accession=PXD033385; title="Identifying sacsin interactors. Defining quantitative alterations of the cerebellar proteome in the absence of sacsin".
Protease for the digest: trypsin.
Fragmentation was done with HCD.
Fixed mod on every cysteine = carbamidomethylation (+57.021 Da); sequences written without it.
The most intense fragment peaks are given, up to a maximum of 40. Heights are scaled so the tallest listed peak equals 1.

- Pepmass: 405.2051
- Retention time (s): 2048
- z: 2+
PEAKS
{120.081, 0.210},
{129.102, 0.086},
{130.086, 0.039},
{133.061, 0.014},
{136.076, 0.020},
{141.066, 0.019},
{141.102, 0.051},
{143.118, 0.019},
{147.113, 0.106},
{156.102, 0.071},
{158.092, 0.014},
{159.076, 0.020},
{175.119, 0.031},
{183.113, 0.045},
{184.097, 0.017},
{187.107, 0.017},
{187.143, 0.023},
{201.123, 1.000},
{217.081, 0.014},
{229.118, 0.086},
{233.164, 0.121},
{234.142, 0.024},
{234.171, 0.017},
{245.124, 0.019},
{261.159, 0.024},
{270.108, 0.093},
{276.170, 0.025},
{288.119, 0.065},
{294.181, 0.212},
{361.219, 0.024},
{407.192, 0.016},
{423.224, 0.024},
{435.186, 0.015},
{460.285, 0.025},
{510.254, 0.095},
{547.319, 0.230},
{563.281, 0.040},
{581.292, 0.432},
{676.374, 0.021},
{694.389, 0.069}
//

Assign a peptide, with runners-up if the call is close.
DIASEFK [95%]

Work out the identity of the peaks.
201.123 (a2), 581.292 (y5), 294.181 (y2), 120.081 (immonium F), 147.113 (y1), 510.254 (y4), 270.108 (int. ASE-18), 129.102 (y1-18), 229.118 (b2), 288.119 (int. ASE), 563.281 (y5-18), 130.086 (y1-17), 276.170 (y2-18), 423.224 (y3), 159.076 (int. AS), 141.066 (int. AS-18), 435.186 (int. ASEF), 217.081 (int. SE)

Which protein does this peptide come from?
Nebulin (NEB, P20929, Homo sapiens), residues 2787 to 2793 (not unique: other genes encoding it, 2).